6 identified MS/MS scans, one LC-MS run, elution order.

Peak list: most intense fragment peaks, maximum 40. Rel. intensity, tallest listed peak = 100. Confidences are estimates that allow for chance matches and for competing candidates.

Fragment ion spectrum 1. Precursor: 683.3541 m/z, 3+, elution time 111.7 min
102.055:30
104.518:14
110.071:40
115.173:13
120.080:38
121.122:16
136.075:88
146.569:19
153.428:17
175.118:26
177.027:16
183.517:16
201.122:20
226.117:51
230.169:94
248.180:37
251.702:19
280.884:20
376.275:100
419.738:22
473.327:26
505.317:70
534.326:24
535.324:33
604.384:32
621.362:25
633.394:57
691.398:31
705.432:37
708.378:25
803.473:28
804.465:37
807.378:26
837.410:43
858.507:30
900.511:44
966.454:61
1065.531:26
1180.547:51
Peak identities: imm. E = 102.055, imm. F = 120.080, imm. Y = 136.075, int(TV) = 201.122, whole tag = 230.169, y1 = 376.275, y2 = 505.317, y3 = 604.384, y4 = 705.432, b4 = 708.378, b5 = 837.410, b6 = 966.454, b7 = 1065.531, b8 = 1180.547
Best candidate: [TMT6plex]-FTTEEEVDYTVEK[TMT6plex], probability 0.99
Matched intensity: 51%; Cleavages seen: 9 of 12; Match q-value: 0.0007; Protein's organism: Felis catus

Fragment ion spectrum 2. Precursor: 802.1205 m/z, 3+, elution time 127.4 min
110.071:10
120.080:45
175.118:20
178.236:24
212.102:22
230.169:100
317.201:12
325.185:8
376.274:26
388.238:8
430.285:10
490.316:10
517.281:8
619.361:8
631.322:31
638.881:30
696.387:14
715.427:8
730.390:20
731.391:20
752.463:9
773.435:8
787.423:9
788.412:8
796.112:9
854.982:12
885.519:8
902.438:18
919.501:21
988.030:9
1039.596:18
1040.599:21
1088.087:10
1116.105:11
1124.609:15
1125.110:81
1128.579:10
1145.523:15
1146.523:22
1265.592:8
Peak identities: imm. H = 110.071, imm. F = 120.080, y1 = 175.118, whole tag = 230.169, b1 = 317.201, b2 = 430.285, y9^2+ = 638.881, b4 = 696.387, y7-H2O = 788.412, precursor-H2O^3+ = 796.112, y13^2+ = 854.982, y8 = 919.501, y15^2+ = 988.030, b8 = 1128.579
Best candidate: [TMT6plex]-SLHELFGDK[TMT6plex]LC[Carbamidomethyl]TVASLR, probability 0.90
Matched intensity: 41%; Cleavages seen: 6 of 16; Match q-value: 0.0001; Protein's organism: Felis catus

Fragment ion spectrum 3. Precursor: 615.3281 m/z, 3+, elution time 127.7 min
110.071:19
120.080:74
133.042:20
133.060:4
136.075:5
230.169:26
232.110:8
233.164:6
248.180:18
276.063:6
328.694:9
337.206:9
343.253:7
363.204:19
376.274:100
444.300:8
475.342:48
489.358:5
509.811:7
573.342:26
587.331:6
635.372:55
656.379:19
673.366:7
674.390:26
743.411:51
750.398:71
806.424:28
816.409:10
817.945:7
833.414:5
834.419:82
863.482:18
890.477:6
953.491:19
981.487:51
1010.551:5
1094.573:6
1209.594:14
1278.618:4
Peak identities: imm. F = 120.080, imm. C(cam) = 133.042, whole tag = 230.169, int(DC[Carbamidomethyl]) = 276.063, b1 = 343.253, y1 = 376.274, b2 = 444.300, y2 = 475.342, b3 = 573.342, y3 = 635.372, b4-H2O = 656.379, b4 = 674.390, y4 = 750.398, a5 = 806.424, b5-H2O = 816.409, b5 = 834.419, y5 = 863.482, a6 = 953.491, b6 = 981.487, y6 = 1010.551, b7 = 1094.573, b8 = 1209.594
Best candidate: [TMT6plex]-LTETC[Carbamidomethyl]FLDC[Carbamidomethyl]VK[TMT6plex], probability 0.99
Matched intensity: 79%; Cleavages seen: 10 of 10; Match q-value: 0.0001; Protein's organism: Felis catus

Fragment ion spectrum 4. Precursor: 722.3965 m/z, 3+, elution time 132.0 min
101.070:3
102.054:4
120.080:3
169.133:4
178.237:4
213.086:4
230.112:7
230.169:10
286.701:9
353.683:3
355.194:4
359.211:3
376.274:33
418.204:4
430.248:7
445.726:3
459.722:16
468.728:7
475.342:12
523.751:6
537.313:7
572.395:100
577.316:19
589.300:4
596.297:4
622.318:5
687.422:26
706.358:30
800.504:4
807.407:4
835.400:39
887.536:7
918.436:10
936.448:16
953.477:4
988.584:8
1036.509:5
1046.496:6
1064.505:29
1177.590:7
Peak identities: imm. Q = 101.070, imm. E = 102.054, imm. F = 120.080, int(DP) = 213.086, int(TQ) = 230.112, whole tag = 230.169, y3^2+ = 286.701, b1 = 359.211, y1 = 376.274, b2 = 430.248, y2 = 475.342, y3 = 572.395, b3 = 577.316, y4 = 687.422, b4 = 706.358, y5 = 800.504, a5 = 807.407, b5 = 835.400, y6 = 887.536, b6-H2O = 918.436, b6 = 936.448, y7 = 988.584, a7 = 1036.509, b7-H2O = 1046.496, b7 = 1064.505, b8 = 1177.590
Best candidate: [TMT6plex]-EAFEETQLTSLDPVK[TMT6plex], probability 0.99
Matched intensity: 84%; Cleavages seen: 14 of 14; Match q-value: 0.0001; Protein's organism: Felis catus

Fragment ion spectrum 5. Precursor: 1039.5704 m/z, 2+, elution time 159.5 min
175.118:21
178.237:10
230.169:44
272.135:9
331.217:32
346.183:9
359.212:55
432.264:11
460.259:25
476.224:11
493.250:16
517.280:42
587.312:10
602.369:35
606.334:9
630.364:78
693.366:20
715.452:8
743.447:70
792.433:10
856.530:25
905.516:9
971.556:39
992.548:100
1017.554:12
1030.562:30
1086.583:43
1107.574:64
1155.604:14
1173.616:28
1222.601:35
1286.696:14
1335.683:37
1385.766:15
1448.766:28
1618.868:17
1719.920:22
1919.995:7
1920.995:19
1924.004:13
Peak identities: y1 = 175.118, whole tag = 230.169, y2-NH3 = 272.135, a1 = 331.217, y3 = 346.183, b1 = 359.212, a2 = 432.264, b2 = 460.259, y4-NH3 = 476.224, y4 = 493.250, b3 = 517.280, a4 = 602.369, y5 = 606.334, b4 = 630.364, y6 = 693.366, a5 = 715.452, b5 = 743.447, y7 = 792.433, b6 = 856.530, y8 = 905.516, b7 = 971.556, y9 = 992.548, precursor-H2O^2+ = 1030.562, b8 = 1086.583, y10 = 1107.574, b9-H2O = 1155.604, b9 = 1173.616, y11 = 1222.601, b10 = 1286.696, y12 = 1335.683, b11 = 1385.766, y13 = 1448.766, y15 = 1618.868, y16 = 1719.920
Best candidate: [TMT6plex]-ETGLLLDDSLVSLFGNR, probability 0.99
Matched intensity: 94%; Cleavages seen: 15 of 16; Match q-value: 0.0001; Protein's organism: Felis catus

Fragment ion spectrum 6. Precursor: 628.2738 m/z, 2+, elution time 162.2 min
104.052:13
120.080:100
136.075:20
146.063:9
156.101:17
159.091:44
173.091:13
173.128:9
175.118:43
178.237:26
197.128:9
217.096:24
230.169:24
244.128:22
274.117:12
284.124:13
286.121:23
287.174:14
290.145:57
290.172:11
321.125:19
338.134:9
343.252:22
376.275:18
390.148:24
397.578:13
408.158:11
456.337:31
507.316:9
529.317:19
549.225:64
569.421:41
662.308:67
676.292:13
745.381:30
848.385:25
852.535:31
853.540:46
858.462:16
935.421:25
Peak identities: imm. M = 104.052, imm. F = 120.080, a1 = 146.063, imm. W = 159.091, y1 = 175.118, int(SW) = 274.117, y2 = 290.145, b2 = 321.125, b3-H2O = 390.148, b3 = 408.158, y5 = 549.225, y6 = 662.308, y7 = 848.385, y8 = 935.421
Best candidate: [Acetyl]-MFSWLGSDDR, probability 0.99
Matched intensity: 49%; Cleavages seen: 6 of 9; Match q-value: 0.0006; Protein's organism: Felis catus

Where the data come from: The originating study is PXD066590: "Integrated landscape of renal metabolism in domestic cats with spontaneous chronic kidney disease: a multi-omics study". The analysed material came from Felis catus. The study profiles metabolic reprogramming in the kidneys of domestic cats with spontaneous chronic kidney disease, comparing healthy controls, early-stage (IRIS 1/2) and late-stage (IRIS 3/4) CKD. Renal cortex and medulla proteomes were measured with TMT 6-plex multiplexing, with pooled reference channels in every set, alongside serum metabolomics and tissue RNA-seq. Conditions of this sample: material: kidney cortex. The protease used was trypsin. The instrument used was Orbitrap Fusion Lumos.